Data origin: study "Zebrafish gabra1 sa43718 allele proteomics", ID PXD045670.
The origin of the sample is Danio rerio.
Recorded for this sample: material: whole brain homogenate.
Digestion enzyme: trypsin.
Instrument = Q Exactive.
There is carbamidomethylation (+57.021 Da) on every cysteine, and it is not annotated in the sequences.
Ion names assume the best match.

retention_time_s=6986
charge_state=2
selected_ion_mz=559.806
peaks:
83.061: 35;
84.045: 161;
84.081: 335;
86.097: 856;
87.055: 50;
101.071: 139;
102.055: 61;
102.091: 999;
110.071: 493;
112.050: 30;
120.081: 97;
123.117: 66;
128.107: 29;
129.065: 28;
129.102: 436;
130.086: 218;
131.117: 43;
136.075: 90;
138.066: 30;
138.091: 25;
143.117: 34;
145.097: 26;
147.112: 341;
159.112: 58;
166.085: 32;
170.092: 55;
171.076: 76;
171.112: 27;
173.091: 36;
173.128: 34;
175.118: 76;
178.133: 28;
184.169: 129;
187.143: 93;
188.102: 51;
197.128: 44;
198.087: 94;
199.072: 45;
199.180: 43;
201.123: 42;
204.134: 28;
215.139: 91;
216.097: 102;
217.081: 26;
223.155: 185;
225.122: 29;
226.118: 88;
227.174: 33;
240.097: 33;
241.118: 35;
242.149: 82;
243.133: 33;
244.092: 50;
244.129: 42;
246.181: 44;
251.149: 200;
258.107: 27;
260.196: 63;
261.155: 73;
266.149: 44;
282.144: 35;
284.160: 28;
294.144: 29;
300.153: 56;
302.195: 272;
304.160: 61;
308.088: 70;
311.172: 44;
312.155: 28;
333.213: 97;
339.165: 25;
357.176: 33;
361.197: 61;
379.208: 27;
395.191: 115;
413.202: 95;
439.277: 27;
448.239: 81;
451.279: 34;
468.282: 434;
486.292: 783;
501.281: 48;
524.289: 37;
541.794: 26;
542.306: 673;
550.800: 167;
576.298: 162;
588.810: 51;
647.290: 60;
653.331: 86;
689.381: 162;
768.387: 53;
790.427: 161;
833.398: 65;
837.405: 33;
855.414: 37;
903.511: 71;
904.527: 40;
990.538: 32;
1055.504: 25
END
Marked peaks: [(147.112, "y1+ +K"), (246.181, "y2+ +V"), (333.213, "y3+ +S"), (448.239, "y4+ +D"), (576.298, "y5+ +Q"), (689.381, "y6+ +L"), (790.427, "y7+ +T"), (903.511, "y8+ +L"), (990.538, "y9+ +S"), (216.097, "b2+ +QS"), (129.102, "y1-H2O+"), (130.086, "y1-NH3+"), (198.087, "b2-H2O+"), (199.072, "b2-NH3+"), (311.172, "b3-H2O+"), (312.155, "b3-NH3+"), (413.202, "b4-NH3+"), (768.387, "b7-H2O+"), (855.414, "b8-H2O+"), (101.071, "a1+"), (188.102, "a2+"), (550.800, "parent-H2O++"), (357.176, "internal LQD"), (84.045, "Q-NH3 immonium"), (84.081, "K-NH3 immonium"), (86.097, "L/I immonium")]
Proposed peptides: {"QSLTLQDSVK": 0.99}
Modifications: none | Calculated mass: 1117.5979 Da | Backbone bonds with an ion: 9 of 9 | Source protein: Apolipoprotein B-100 (apoba, A0A8N7T7N7) | Protein's organism: Danio rerio